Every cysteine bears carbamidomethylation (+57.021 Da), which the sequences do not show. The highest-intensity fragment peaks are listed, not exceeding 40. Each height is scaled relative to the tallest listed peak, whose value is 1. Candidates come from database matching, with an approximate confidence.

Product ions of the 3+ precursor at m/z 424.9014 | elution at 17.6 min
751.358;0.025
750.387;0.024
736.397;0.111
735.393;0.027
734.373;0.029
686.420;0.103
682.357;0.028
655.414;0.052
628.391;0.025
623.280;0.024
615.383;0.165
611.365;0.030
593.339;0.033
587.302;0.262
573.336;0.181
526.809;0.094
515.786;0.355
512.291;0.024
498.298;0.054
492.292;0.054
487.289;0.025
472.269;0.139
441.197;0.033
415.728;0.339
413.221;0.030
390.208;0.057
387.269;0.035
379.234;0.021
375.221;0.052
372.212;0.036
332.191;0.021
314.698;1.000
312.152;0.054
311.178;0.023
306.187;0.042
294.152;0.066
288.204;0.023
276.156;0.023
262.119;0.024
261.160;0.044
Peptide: ELSLSDPSLRR, 99%
PTMs: none | Formula: C53H93N17O19 | Error: -0.8 ppm | Backbone bonds with an ion: 5 of 10 | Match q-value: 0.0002 | Observed mass: 1271.682 Da | Order not fixed by the main ion series: E1-L2, P7-R11
Peaks accounted for:
306.187  y5-NH3++
312.152  b3-H2O+
314.698  y5++
372.212  y6++
415.728  y7++
472.269  y8++
515.786  y9++
611.365  y5-NH3+
628.391  y5+

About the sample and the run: Origin (species): Myxococcus xanthus. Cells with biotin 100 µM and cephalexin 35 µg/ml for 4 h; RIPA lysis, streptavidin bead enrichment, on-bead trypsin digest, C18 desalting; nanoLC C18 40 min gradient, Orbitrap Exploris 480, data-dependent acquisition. Recorded for this sample: material: cells; treatment: biotin 100 µM and cephalexin 35 µg/ml; time: 4 h; medium: 1% CTT liquid medium; extract: streptavidin enrichment of biotinylated proteins, on-bead tryptic digest. The protease used was trypsin. Fragmentation: HCD; instrument: Orbitrap Exploris 480.